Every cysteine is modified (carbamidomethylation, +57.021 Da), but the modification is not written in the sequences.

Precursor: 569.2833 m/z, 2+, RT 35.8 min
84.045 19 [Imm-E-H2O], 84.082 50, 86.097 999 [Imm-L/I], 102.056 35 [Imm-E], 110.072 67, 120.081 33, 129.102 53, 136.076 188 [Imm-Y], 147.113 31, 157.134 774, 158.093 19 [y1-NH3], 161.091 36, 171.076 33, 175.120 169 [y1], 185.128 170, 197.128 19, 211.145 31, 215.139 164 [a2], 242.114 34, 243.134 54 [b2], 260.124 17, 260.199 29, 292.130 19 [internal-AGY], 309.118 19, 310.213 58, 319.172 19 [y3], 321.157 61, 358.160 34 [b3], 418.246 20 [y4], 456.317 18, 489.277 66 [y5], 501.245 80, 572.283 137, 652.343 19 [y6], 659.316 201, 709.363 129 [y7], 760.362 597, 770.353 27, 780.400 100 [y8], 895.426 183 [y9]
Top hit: LEDAGYAVGSR
How sure: probable, 90%
Could also be: none found
PTMs: none
Calculated monoisotopic mass: 1136.5462 Da
Error: +5.1 ppm
Source protein: Trafficking protein particle complex subunit (TRAPPC5, Q9FGU1)
Residues: 55-65
Organism: Arabidopsis thaliana

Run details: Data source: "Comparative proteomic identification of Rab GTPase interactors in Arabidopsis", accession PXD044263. Organism(s): Arabidopsis thaliana. The sample: strain: Col-0; material: roots; treatment: naphthyl acetic acid; dose: 5 µM; time: 3 days after treatment (17 days growth); medium: 0.3x Murashige and Skoog, 1% sucrose, liquid; extract: anti-GFP co-immunoprecipitation of crosslinked microsomes. Cleavage enzyme: trypsin. Measured on Q Exactive.